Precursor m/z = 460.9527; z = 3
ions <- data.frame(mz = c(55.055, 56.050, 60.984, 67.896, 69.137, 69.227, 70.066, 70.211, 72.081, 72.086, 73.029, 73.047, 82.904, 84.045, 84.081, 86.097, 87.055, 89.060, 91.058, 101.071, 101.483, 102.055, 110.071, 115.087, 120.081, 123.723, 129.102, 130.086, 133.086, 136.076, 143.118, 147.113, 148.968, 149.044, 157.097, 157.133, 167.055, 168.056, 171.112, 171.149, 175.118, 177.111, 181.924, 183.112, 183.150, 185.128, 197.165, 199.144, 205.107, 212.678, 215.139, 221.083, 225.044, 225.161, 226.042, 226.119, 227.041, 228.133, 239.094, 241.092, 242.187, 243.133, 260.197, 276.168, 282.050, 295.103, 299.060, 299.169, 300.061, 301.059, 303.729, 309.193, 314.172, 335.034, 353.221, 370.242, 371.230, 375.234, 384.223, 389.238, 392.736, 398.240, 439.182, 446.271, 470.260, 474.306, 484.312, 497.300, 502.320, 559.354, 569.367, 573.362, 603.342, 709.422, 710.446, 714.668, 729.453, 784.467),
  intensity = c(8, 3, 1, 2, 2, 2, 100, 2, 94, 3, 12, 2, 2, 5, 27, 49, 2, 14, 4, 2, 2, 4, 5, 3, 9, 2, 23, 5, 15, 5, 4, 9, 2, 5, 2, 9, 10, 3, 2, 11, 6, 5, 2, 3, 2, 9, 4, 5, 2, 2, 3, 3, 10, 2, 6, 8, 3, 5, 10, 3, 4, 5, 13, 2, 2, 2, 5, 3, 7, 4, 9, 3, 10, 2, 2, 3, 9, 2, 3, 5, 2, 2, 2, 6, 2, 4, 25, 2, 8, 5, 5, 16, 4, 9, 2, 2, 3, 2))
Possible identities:
* KLELPAGVAIEIK (prob. 99%)
Elemental formula: C64H113N15O18
Calculated mass: 1379.8388 Da
Precursor error: -1.8 ppm
Explained intensity: 64%
Bonds covered: 10 of 12
From protein: Small ribosomal subunit protein uS10 (rpsJ, A0A3F3HGQ8)
Species: Fructobacillus tropaeoli
Observed mass: 1379.836 Da
Peak labels: imm(P) 70.066, imm(V) 72.081, imm(L/I) 86.097, imm(K-NH3) 84.081, b4 484.312, y1-H2O 129.102, y5 573.362, y2 260.197, internal AIE 314.172, y1 147.113, internal AI-CO 157.133, b3 371.230, b7 709.422, internal AI 185.128, y4 502.320, internal PAG 226.119, internal AGV 228.133, internal LE 243.133, y3 389.238, b3-H2O++ 177.111, imm(E-H2O) 84.045, y1-NH3 130.086, internal VA-CO 143.118, imm(E) 102.055, b2 242.187, internal LE-CO 215.139, internal AGVA 299.169, y7 729.453, internal GV 157.097, internal VA 171.112, y10-NH3++ 497.300, b2-NH3 225.161, b3-H2O 353.221

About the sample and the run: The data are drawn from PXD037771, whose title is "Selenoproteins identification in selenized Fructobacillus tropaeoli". Sample: Fructobacillus tropaeoli. Recorded for this sample: strain: CRL 2034; material: cell-free extract; medium: MRSf; time: 24 h growth; extract: size-exclusion chromatography selenium peak fraction, trypsin digest. The digesting enzyme was trypsin. Tandem mass spectra were obtained on Q Exactive HF by means of HCD fragmentation.